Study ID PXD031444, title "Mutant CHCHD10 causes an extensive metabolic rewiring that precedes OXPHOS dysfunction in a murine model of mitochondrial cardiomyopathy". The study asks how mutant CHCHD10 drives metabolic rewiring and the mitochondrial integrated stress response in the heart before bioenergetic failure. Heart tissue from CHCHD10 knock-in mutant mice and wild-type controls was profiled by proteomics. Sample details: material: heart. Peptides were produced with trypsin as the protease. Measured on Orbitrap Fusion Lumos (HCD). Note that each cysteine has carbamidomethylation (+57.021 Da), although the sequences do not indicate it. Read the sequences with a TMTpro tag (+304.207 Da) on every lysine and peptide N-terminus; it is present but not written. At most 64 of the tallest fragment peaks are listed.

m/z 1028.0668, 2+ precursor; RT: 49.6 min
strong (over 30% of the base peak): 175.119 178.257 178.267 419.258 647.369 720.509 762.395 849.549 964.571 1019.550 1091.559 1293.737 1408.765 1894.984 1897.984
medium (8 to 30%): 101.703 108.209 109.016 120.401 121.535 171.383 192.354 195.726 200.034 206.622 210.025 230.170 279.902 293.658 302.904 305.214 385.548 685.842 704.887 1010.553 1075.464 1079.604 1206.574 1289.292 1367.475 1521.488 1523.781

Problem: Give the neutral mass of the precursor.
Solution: The m/z less the proton mass (1.00728), all multiplied by 2, is 2054.119 Da.

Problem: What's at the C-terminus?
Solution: Arginine, R.

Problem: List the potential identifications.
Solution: {"NLDDTIDDEKLR": "very strong"}

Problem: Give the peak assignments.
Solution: 964.571: y5, 849.549: y4, 647.369: b3, 1293.737: y8, 419.258: b1, 762.395: b4, 1408.765: y9, 1091.559: b7, 175.119: y1, 720.509: y3, 1019.550: precursor-NH3^2, 1206.574: b8, 704.887: y9^2, 305.214: cleaved tag, 1523.781: y10, 1079.604: y6

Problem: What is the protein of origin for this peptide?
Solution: Polyadenylate-binding protein (Pabpc4, Q6PHQ9), residues 300 to 311.